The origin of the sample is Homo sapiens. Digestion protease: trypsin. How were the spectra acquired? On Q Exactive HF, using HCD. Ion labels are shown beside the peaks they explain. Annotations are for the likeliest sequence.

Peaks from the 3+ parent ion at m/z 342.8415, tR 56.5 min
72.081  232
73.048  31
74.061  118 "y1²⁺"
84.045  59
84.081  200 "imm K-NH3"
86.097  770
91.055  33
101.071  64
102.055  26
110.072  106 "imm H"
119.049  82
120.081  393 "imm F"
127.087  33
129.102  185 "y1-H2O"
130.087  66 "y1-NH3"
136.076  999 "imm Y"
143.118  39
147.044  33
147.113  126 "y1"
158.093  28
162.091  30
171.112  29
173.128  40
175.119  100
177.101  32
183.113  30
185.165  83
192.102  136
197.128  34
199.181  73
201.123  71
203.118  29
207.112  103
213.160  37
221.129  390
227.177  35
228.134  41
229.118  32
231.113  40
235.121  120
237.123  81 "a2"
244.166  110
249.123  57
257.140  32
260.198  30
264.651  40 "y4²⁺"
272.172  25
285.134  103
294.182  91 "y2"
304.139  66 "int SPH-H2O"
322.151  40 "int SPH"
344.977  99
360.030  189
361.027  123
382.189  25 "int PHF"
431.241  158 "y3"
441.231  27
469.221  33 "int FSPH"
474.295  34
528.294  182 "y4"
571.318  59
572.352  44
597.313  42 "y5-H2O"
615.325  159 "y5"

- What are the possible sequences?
  YTFSPHFK [99%]

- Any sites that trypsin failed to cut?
  No site was missed.

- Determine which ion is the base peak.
  For m/z 136.076, the assignment is imm Y: the immonium ion of tyrosine.

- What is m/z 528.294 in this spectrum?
  m/z 528.294: y4, the last 4 residues (PHFK), charge 1+.

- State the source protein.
  Nuclear receptor coactivator 7 (NCOA7, Q8NI08), residues 866 to 873.